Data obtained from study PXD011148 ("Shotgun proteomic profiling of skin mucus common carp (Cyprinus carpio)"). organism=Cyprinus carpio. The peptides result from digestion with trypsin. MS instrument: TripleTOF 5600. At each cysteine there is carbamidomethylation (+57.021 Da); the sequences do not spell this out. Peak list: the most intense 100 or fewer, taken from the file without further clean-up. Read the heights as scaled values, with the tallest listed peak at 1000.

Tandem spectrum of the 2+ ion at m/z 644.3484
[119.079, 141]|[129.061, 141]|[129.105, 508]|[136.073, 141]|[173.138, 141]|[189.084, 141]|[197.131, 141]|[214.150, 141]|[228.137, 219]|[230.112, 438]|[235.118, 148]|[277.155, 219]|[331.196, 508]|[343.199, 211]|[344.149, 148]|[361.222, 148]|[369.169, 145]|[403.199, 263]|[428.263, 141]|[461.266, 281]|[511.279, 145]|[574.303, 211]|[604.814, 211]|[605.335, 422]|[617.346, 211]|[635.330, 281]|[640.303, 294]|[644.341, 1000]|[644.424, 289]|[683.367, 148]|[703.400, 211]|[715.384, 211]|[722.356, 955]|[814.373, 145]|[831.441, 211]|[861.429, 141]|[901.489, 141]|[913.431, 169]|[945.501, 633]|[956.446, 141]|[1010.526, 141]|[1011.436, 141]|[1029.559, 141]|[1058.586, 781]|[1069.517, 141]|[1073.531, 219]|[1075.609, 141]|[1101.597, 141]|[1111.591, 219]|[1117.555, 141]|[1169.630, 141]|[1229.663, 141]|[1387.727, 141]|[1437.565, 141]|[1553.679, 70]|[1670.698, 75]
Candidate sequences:
#1 TQLNQEINSLK (confidence 0.99)
Modifications: none
Formula: C54H94N16O20
Monoisotopic mass: 1286.6830 Da
Mass error: -0.6 ppm
Intensity explained: 20%
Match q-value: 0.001
Peak assignments: 1058.59 (y9) | 945.50 (y8) | 230.11 (b2) | 461.27 (y4) | 343.20 (b3) | 703.40 (y6) | 1169.63 (y10-17)